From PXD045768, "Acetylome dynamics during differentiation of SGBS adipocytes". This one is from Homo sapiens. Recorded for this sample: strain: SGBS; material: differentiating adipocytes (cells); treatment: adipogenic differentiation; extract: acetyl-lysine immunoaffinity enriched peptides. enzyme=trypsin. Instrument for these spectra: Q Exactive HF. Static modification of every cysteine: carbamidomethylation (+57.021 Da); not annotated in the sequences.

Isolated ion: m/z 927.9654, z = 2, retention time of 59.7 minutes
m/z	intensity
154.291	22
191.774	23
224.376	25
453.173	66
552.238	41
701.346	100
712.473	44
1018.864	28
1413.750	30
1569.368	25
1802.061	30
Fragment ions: y6 (701.346), b4 (453.173), b5 +V (552.238)
Best hit: EGHEVVGVFTVPDKDGK[Acetyl]
How sure: unlikely, 35%
Alternatives: EGHEVVGVFTVPDK[Acetyl]DGK [unlikely, 25%]
The fragments leave the site open.